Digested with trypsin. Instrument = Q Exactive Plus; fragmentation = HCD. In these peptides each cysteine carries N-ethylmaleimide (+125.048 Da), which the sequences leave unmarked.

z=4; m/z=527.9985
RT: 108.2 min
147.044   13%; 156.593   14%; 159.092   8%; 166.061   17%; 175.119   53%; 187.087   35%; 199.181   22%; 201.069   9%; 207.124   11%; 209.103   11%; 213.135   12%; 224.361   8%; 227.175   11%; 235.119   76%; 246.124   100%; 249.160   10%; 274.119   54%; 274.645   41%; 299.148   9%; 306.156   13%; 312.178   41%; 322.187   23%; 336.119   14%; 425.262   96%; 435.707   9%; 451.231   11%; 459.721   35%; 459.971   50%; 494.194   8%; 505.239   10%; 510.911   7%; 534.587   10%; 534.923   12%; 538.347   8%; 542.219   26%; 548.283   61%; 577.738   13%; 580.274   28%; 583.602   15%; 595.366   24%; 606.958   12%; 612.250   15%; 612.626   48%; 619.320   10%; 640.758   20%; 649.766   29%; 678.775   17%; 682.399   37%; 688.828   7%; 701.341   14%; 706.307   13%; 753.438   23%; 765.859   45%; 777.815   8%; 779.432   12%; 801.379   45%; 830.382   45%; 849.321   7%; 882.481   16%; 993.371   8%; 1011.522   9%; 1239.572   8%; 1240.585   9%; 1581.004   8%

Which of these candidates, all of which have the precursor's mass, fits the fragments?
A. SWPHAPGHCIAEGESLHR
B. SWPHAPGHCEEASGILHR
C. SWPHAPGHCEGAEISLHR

It's B: SWPHAPGHCEEASGILHR.

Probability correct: 99%
Identified fragments:
- y2++, 156.593
- imm. W, 159.092
- y1, 175.119
- IL-CO internal, 199.181
- PH-CO internal, 207.124
- HA internal, 209.103
- y3++, 213.135
- IL internal, 227.175
- PH internal, 235.119
- a2, 246.124
- b2, 274.119
- PHA internal, 306.156
- y2, 312.178
- y3, 425.262
- b8++, 435.707
- y16++++, 459.721
- y16++++ iso1, 459.971
- y13+++, 510.911
- y14+++, 534.587
- y14+++ iso1, 534.923
- y4, 538.347
- y15+++, 580.274
- y5, 595.366
- y16+++, 612.626
- b11++, 678.775
- y6, 682.399
- y11++, 688.828
- y7, 753.438
- y13++, 765.859
- y14++, 801.379
- y8, 882.481
- y9, 1011.522
- y10, 1239.572
- y10 iso1, 1240.585